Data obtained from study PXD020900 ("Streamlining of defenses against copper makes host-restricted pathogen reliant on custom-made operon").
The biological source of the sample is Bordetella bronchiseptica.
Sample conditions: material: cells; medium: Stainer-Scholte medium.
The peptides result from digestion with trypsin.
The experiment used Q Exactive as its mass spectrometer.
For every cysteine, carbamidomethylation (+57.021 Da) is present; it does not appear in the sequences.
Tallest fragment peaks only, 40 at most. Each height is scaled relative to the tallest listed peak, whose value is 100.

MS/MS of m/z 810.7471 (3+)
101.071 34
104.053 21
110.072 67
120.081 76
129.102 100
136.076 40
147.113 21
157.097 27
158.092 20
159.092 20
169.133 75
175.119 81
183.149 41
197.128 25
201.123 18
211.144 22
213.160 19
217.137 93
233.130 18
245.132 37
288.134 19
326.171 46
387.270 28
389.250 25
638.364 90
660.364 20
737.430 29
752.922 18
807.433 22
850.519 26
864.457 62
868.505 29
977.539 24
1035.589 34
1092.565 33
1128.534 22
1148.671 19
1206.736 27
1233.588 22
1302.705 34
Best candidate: LMVNKDDPSQPLDIGFVGDITR
Conf.: 90%
Molecular formula: C106H172N28O35S; Calculated mass: 2429.2261 Da; Precursor error: -2.7 ppm; Cleavages seen: 9 of 21; Taxon: Bordetella bronchiseptica; Precursor neutral mass: 2429.219 Da
Peak assignments: 217.14 = a2, 175.12 = y1, 120.08 = F immonium, 864.46 = y8, 326.17 = int(PLD), 245.13 = b2, 101.07 = Q immonium, 1302.71 = y12, 1092.57 = y10, 389.25 = y3, 977.54 = y9, 807.43 = y7, 1128.53 = b10, 104.05 = M immonium, 660.36 = y6, 158.09 = y1-17